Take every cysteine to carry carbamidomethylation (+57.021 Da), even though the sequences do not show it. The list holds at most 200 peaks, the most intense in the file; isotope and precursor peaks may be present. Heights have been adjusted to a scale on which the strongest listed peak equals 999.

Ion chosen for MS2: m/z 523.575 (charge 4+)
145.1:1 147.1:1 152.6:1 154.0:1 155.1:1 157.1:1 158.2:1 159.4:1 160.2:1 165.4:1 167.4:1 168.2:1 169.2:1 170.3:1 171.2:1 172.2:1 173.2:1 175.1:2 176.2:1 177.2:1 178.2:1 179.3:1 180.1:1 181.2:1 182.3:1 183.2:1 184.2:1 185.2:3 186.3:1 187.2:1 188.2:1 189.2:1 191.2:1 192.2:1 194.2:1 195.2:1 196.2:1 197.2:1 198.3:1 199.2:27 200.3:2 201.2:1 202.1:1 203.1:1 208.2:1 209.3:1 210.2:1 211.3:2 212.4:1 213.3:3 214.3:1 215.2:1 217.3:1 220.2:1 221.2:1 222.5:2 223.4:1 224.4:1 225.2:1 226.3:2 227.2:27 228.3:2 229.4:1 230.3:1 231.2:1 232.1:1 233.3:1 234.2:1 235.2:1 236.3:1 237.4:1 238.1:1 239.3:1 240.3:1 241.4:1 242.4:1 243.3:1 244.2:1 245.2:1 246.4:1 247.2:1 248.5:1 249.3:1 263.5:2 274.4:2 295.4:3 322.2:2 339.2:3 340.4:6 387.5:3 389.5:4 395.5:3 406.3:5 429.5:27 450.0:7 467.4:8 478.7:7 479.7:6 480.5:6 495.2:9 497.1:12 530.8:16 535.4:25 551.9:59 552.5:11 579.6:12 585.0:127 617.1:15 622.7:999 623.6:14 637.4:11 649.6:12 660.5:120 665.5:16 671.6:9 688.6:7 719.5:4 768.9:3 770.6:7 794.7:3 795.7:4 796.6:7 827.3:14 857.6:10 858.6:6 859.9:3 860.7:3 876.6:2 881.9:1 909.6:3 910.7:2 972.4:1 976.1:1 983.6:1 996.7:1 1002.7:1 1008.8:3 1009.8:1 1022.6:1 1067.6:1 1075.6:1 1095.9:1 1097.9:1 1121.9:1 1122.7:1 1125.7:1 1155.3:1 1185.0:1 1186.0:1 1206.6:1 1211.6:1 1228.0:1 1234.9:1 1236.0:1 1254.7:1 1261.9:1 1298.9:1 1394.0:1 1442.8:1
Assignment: LLLVLNKIDLVPKENLEK
Probability: 0.99
Elemental formula: C97H171N23O27; Theoretical neutral mass: 2090.2715 Da; Share of listed intensity explained: 80%; Cleavages seen: 6 of 17; Source protein: Guanine nucleotide-binding protein-like 3 (GNL3, F1NLK0); Residues: 175-192; Precursor neutral mass: 2090.271 Da
What each peak is:
a2: 199.2
b2: 227.2
y7++: 429.5
y9++: 535.4
y14+++: 551.9
y15+++: 585.0
y16+++: 622.7
y17+++: 660.5

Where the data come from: The origin of the sample is Gallus gallus. Digestion protease: trypsin. Data were collected on LTQ Orbitrap Velos. Fragment masses are of low resolution, good to about 0.5 m/z.